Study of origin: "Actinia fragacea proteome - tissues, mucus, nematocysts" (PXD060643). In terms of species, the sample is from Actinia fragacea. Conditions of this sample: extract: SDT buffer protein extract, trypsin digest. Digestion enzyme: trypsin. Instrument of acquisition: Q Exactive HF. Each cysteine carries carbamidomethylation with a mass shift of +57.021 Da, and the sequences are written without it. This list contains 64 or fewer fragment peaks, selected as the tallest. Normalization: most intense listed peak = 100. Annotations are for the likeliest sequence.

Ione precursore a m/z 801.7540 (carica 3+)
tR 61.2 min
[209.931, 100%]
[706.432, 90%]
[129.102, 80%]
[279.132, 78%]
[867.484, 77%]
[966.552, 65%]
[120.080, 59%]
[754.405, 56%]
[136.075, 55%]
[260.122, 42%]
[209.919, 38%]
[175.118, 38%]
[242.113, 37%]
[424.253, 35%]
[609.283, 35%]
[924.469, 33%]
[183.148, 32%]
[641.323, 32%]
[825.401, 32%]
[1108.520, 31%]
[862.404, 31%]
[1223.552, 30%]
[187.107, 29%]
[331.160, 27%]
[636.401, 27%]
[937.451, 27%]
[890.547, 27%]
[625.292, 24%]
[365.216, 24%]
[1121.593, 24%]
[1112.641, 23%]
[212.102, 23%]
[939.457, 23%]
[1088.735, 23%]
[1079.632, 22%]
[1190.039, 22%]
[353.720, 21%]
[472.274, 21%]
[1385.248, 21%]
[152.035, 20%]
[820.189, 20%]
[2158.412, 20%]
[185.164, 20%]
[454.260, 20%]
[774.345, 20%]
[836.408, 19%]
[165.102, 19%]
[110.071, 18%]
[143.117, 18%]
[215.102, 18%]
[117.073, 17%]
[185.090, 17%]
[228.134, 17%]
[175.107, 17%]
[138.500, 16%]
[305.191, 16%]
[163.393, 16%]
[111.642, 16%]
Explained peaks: {"279.132": "y2+", "609.283": "y5+", "836.408": "y7+", "937.451": "y8+", "1108.520": "y10+", "1223.552": "y11+", "825.401": "y15++", "331.160": "b3+", "641.323": "b6+", "754.405": "b7+", "867.484": "b8+", "966.552": "b9+", "1079.632": "b10+", "424.253": "int(PNVL)", "636.401": "int(PNVLLV)", "136.075": "immonium Y"}
Likeliest peptide: SDKPNVLLVLTDGNTNIDSKPY
Probability: 99%
Other candidates: none in contention
PTMs: none
Formula: C105H171N27O37
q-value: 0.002
Protein: Coadhesin-like (LOC116298718, A0A6P8I726)
Order not shown by the fragments: S1-K3, P4-V6, G13-N14, N16-I17, D18-K20, P21-Y22